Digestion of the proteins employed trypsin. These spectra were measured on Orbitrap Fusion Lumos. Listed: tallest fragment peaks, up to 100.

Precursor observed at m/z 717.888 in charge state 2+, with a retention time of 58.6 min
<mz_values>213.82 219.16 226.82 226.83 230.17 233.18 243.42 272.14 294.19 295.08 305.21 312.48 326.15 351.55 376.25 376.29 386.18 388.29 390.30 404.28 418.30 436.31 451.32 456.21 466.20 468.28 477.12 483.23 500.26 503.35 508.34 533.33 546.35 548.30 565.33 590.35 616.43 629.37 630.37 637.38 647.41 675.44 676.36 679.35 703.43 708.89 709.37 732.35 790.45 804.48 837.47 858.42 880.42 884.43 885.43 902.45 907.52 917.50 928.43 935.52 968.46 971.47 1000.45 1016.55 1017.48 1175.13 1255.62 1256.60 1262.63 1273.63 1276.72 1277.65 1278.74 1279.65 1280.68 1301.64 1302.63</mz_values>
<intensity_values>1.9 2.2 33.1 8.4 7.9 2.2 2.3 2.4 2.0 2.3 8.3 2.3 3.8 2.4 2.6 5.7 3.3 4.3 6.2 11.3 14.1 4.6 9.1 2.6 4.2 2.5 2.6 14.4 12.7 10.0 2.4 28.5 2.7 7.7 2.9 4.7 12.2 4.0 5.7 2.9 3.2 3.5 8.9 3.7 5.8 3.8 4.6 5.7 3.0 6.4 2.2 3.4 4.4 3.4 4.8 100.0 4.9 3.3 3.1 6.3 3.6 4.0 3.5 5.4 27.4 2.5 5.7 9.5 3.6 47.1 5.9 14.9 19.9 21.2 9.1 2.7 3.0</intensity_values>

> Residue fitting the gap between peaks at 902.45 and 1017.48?
Gap: 115.03 | Match: asparagine (N) with deamidation | Residue mass: 115.03

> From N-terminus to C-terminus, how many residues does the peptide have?
Its length is 10 residues.

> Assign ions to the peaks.
500.26 y4
732.35 y6 +TM
902.45 y8 +GI
1017.48 y9 +N[Deamidated]
418.30 b1 +[TMTpro]-L
533.33 b2 +N[Deamidated]
590.35 b3 +G
703.43 b4 +I
804.48 b5 +T
935.52 b6 +M
272.14 y2-NH3
386.18 y3-NH3
483.23 y4-NH3
884.43 y8-H2O
885.43 y8-NH3
1000.45 y9-NH3
917.50 b6-H2O
390.30 a1
675.44 a4
907.52 a6
708.89 precursor-H2O^2+
709.37 precursor-NH3^2+
326.15 int. PNN
305.21 tag ion

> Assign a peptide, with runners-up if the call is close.
[TMTpro]-LN[Deamidated]GITMPNNR (almost certain, 99%)

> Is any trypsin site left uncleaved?
The peptide contains none.

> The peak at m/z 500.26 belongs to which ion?
Peak m/z 500.26 -> y4: the last 4 residues (PNNR), charge 1+.